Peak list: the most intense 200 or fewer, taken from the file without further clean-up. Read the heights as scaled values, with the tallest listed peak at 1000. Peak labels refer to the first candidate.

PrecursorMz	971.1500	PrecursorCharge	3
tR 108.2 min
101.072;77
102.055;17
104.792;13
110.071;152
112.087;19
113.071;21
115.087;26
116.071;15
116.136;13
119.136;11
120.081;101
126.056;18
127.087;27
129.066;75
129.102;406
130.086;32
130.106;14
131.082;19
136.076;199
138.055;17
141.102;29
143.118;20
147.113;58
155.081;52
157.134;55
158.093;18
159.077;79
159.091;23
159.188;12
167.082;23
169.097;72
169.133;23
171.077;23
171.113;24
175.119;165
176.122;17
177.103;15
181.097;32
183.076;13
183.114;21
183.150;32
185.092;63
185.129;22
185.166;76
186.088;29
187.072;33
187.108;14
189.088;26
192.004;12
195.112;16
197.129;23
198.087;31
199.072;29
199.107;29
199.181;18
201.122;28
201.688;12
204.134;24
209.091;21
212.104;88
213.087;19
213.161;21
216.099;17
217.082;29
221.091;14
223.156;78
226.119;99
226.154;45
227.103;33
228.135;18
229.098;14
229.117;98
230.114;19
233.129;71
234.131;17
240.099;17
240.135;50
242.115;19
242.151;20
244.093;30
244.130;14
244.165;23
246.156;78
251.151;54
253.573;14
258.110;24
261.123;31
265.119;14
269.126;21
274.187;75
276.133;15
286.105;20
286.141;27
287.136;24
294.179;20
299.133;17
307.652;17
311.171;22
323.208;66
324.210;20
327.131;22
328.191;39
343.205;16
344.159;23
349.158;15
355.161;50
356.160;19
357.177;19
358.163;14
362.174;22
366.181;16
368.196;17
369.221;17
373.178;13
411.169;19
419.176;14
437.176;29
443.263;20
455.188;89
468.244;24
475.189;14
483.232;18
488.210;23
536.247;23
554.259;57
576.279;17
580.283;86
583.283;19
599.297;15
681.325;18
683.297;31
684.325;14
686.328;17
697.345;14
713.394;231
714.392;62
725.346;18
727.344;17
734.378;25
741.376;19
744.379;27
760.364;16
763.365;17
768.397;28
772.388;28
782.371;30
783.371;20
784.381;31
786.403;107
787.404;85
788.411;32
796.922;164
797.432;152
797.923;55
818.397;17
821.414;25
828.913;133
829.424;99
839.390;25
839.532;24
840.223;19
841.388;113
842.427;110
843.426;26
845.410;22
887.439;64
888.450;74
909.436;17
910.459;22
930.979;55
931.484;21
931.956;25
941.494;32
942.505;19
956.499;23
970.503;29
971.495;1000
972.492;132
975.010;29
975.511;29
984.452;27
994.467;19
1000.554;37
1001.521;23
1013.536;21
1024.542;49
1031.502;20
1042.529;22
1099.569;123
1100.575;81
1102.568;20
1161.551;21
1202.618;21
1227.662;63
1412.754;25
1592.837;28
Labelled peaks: 175.119 = y1 +R; 246.156 = y2 +A; 713.394 = y6; 842.427 = y7 +E; 941.494 = y8 +V; 1099.569 = y10 +GT; 1227.662 = y11 +K; 1412.754 = y13 +GQ; 828.913 = y15^2 +PM(ox); 129.066 = b2 +GA; 186.088 = b3 +G; 287.136 = b4 +T; 344.159 = b5 +G; 1024.542 = y9-18; 1592.837 = y15-64; 796.922 = y15-64^2; 269.126 = b4-18; 455.188 = b6-18; 554.259 = b7-18; 683.297 = b8-18; 782.371 = b9-18; 101.072 = a2; 158.093 = a3; 198.087 = internal GTG-18; 212.104 = internal AGT-18; 216.099 = internal GTG; 230.114 = internal AGT; 286.141 = internal GEV; 355.161 = internal EPQ; 357.177 = internal IQD; 358.163 = internal EVE; 468.244 = internal EPQL; 102.055 = Imm-E; 112.087 = Imm-R-17; 176.122 = y1 M+1; 714.392 = y6 M+1; 783.371 = b9-18 M+1; 843.426 = y7 M+1; 942.505 = y8 M+1; 1100.575 = y10 M+1
Putative IDs: {"GAGTGEVEVVIQDPM(ox)GQKGTVEPQLEAR": "high, 90%"}
Modified residues: oxidation on M15; Precursor mass error: -3.8 ppm; Intensity explained: 25%; Backbone bonds with an ion: 13 of 27; Source protein: Filamin-A (FLNA, P21333); Organism: Homo sapiens; Neutral mass: 2910.428 Da; Residues whose order the peaks leave open: G1-A2, E6-D13, P14-M15, G16-Q17, G19-T20, P23-E26

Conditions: Taxonomy: Homo sapiens. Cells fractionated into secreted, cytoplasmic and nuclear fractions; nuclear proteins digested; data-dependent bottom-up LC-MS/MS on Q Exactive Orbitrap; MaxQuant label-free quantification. Recorded for this sample: material: primary fibroblasts; treatment: untreated control; extract: nuclear protein fraction; method: LC-MS/MS Q Exactive, data-dependent, label-free. The experiment used HCD for fragmentation.